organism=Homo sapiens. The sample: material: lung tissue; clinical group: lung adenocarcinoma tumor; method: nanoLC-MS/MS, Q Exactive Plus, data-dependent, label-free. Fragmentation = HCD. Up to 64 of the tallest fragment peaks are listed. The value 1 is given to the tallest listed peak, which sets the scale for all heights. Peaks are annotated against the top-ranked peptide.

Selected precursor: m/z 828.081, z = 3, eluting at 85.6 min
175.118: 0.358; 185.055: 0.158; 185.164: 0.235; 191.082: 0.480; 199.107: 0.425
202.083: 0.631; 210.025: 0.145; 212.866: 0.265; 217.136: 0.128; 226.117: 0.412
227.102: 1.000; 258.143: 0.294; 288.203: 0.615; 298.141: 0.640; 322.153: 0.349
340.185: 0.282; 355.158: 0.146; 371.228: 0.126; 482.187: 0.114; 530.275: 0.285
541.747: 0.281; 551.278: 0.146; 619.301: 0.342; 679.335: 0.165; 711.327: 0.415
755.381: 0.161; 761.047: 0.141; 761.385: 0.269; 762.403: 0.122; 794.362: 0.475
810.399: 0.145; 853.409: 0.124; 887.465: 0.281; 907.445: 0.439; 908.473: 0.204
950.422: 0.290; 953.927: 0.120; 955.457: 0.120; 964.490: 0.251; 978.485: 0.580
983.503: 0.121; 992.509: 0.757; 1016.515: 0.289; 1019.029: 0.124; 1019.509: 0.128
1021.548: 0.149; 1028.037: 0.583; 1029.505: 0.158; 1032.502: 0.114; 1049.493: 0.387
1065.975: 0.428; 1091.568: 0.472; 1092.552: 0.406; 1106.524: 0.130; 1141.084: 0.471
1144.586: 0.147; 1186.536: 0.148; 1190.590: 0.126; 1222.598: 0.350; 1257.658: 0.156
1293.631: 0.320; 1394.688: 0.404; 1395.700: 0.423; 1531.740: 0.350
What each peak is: 185.055 is b2-NH3, 202.083 is b2, 258.143 is y2-H2O, 340.185 is internal-PLE, 482.187 is b5-NH3, 551.278 is y4, 679.335 is y5, 761.047 is y20^3, 761.385 is y20^3 iso1, 794.362 is y6, 907.445 is y7, 978.485 is y8, 983.503 is y17-H2O^2, 992.509 is y17^2, 1019.029 is y18-H2O^2, 1019.509 is y18-NH3^2, 1028.037 is y18^2, 1091.568 is y9, 1092.552 is y19^2, 1141.084 is y20^2, 1222.598 is y10, 1293.631 is y11, 1394.688 is y12, 1395.700 is y12 iso1, 1531.740 is y13
Top hit: SNPEAPLEIHTAMLALDQFQEK
Match probability: 99%
Mods: none; Molecular formula: C109H172N28O36S; Theoretical neutral mass: 2481.2210 Da; Precursor neutral mass: 2481.221 Da